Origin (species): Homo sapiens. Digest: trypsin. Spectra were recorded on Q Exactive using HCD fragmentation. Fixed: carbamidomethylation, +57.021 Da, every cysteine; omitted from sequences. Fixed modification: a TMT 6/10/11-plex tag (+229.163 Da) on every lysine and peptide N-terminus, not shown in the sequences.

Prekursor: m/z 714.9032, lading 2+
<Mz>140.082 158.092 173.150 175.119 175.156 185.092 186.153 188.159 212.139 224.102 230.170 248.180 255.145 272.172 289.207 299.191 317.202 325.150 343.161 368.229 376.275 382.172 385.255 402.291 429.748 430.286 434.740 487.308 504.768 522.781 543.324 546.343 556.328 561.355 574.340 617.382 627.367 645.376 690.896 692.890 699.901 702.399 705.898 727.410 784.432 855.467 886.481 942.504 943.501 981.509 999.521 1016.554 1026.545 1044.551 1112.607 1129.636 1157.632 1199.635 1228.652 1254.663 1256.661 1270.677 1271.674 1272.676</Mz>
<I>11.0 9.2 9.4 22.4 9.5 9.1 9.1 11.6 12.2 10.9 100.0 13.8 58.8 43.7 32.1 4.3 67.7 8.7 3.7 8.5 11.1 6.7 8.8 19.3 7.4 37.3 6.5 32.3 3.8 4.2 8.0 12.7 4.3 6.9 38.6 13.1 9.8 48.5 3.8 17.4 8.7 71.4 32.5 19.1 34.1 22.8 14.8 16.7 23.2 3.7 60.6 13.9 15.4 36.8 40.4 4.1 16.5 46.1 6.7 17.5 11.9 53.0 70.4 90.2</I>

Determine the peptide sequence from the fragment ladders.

Neutral precursor mass: 1427.792 Da, from m/z 714.9032 at charge 2+.

y series, C-terminal end first, starting from the mass of water plus a proton (19.018):
y1 175.119: +156.101 = R
y2 272.172: +97.053 = P
y3 385.255: +113.083 = L/I
y5 543.324: +158.069 = perhaps A + S, or G + T (order unknown)
y7 727.410: +184.086 = perhaps P + S (order unknown)
y8 784.432: +57.022 = G
y9 855.467: +71.035 = A
y10 942.504: +87.037 = S
y11 999.521: +57.017 = G
y12 1112.607: +113.086 = L/I
Beyond the last y ion, up to the whole peptide (MH+): 316.19 = S with the terminal +229.16

For the b series, read from the N-terminus and start from a proton (1.007):
b1 317.202: +316.195 = S with the terminal +229.16
b2 430.286: +113.084 = L/I
b3 487.308: +57.022 = G
b4 574.340: +87.032 = S
b5 645.376: +71.036 = A
b6 702.399: +57.023 = G
b8 886.481: +184.082 = perhaps P + S (order unknown)
b9 943.501: +57.020 = G
b10 1044.551: +101.050 = T
b11 1157.632: +113.081 = L/I
Spacing between the final b ion and MH+ minus water: 253.16 = perhaps P + R (order unknown)

Sequence with mass gaps: SLGSAG<gap 184.082>GTLPR. Leu and Ile weigh the same, so both are written L.

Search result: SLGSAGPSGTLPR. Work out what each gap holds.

- PS: calculated 184.085, observed 184.082
Whole peptide: calculated 1427.794 Da, measured 1427.792.

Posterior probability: 99%
Peak annotations: y1-NH3 158.092, y1 175.119, internal-PS 185.092, tag ion 230.170, y2-NH3 255.145, y2 272.172, a1 289.207, b1 317.202, internal-PSGT 343.161, y3-NH3 368.229, y3 385.255, a2 402.291, b2 430.286, b3 487.308, y5 543.324, a4 546.343, b4-H2O 556.328, b4 574.340, a5 617.382, b5-H2O 627.367, b5 645.376, b6 702.399, precursor-H2O 2+ 705.898, y7 727.410, y8 784.432, y9 855.467, b8 886.481, y10 942.504, b9 943.501, y11-H2O 981.509, y11 999.521, a10 1016.554, b10-H2O 1026.545, b10 1044.551, y12 1112.607, a11 1129.636, b11 1157.632